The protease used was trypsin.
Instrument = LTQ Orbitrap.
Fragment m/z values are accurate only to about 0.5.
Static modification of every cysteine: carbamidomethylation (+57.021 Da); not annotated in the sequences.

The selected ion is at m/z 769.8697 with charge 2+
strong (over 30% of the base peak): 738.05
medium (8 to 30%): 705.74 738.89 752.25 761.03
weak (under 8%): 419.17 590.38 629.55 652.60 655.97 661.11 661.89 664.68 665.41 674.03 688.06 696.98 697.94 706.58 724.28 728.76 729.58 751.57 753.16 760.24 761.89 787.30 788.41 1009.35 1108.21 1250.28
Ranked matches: {"M[Oxidation]RDM[Oxidation]ADKEVAAAAK": 0.99}
Modifications: oxidation on M1 and oxidation on M4
Calculated mass: 1537.7229 Da
Precursor mass error: +1.3 ppm
Bond coverage: 2 of 13
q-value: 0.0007
Order not shown by the fragments: M1-D6, K7-E8, V9-K14
Annotated peaks:
  761.03 prec-H2O 2+
  752.25 b6
  787.30 y8
  753.16 b6 isotope
  1009.35 b8
  788.41 y8 isotope